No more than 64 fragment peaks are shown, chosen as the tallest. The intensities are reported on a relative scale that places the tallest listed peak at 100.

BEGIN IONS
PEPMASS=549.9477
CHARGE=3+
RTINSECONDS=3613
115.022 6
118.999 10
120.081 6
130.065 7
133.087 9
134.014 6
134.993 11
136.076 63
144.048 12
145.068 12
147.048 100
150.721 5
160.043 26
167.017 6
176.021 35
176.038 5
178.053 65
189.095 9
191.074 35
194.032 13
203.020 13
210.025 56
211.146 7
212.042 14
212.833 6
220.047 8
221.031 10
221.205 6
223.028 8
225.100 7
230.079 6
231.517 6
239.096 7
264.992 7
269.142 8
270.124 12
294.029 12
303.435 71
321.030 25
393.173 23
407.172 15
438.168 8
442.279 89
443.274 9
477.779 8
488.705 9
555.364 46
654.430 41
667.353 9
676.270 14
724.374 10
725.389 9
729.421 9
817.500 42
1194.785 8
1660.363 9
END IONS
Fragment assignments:
y4+: 442.279
y5+: 555.364
y6+: 654.430
y7+: 817.500
y8++: 477.779
y11++: 667.353
b5-H2O+: 676.270
b6-H2O++: 407.172
b7-H2O++: 488.705
immonium Y: 136.076
Peptide call: QWYESHYVLPLGR
Reliability: very strong
Close rivals: none close
Formula: C78H110N20O20
Calculated monoisotopic mass: 1646.8205 Da
Cleavages seen: 6 of 12
Neutral mass: 1646.821 Da
Order taken from the database: Q1-W2, Y3-S5, P10-R13

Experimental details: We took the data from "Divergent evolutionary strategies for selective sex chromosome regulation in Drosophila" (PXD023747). Source organism: Drosophila virilis. The proteins underwent trypsin digestion. Instrument: Q Exactive HF; fragmentation: HCD.